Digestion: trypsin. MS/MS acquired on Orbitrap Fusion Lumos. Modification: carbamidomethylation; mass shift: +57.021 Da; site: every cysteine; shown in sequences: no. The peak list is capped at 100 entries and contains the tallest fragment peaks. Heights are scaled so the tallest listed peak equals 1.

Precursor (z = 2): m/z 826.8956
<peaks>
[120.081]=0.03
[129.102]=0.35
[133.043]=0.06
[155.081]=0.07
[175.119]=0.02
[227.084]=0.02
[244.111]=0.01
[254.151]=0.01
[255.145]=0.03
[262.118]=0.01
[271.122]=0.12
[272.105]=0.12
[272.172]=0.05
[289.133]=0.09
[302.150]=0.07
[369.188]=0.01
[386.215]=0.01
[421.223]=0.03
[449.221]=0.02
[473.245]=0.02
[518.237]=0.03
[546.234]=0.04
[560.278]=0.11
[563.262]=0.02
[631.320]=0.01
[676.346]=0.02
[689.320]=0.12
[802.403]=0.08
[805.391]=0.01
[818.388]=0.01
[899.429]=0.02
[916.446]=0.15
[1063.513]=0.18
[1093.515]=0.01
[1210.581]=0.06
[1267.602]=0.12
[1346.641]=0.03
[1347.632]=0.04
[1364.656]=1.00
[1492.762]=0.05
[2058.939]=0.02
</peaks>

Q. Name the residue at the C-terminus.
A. R (arginine).

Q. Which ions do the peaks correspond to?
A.
mz,ion
175.119,y1
272.172,y2
386.215,y3
473.245,y4
560.278,y5
689.320,y6
802.403,y7
916.446,y8
1063.513,y9
1210.581,y10
1364.656,y12
1492.762,y13
289.133,b2
1093.515,b9
255.145,y2-NH3
369.188,y3-NH3
899.429,y8-NH3
1346.641,y12-H2O
1347.632,y12-NH3
271.122,b2-H2O
272.105,b2-NH3
133.043,a1
818.388,precursor-NH3++
155.081,internal PG
262.118,internal FN
302.150,internal PGF
449.221,internal PGFF
563.262,internal PGFFN
676.346,internal PGFFNL
120.081,immonium F

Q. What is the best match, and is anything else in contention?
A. CKPGFFNLESSNPR [0.99]

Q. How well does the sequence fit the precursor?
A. Theoretical m/z = 826.8961, thus error = -0.6 ppm.

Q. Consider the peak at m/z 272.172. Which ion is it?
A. m/z 272.172, ion y2, the last 2 residues (PR), charge 1+.